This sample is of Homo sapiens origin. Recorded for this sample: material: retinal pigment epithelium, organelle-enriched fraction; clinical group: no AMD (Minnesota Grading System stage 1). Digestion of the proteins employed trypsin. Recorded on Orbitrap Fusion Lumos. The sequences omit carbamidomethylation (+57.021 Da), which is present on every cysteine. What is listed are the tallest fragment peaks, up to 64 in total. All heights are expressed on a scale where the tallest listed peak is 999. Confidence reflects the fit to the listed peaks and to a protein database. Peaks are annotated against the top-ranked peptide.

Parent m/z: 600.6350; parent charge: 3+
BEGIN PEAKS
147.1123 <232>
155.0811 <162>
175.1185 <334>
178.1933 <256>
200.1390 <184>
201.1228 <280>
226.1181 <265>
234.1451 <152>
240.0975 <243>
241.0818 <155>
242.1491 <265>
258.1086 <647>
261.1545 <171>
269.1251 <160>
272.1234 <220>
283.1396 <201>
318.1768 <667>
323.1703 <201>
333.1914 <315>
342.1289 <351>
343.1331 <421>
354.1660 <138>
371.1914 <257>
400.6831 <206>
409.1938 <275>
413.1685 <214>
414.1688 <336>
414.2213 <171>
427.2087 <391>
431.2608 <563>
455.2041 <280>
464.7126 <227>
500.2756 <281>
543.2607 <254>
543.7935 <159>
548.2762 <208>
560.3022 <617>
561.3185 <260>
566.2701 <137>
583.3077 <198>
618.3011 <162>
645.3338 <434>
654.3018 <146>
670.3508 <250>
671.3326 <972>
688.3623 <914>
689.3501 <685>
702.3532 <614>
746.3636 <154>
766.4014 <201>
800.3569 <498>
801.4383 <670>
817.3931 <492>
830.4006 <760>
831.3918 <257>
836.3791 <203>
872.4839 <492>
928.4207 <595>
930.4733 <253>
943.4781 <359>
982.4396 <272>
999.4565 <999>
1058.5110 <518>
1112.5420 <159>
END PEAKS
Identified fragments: y(1) 147.1123, int. EQ-H2O 240.0975, int. LQ 242.1491, int. EQ 258.1086, y(2) 261.1545, y(3) 318.1768, int. LQE 371.1914, b(6)^2 400.6831, b(3) 414.2213, y(4) 431.2608, b(7)^2 464.7126, b(4) 543.2607, y(5) 560.3022, y(6)-H2O 670.3508, y(6)-NH3 671.3326, y(6) 688.3623, b(6) 800.3569, y(7) 801.4383, y(8) 872.4839, b(7) 928.4207, b(8)-NH3 982.4396, b(8) 999.4565, b(9) 1112.5420
Putative peptide: IYHEQEQALQELGNK (confidence 99%)
Calculated monoisotopic mass: 1798.8850 Da; Precursor error: -1.0 ppm; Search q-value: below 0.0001; Source protein: RUN and FYVE domain-containing protein 2 (RUFY2, Q8WXA3); Position in protein: 500-514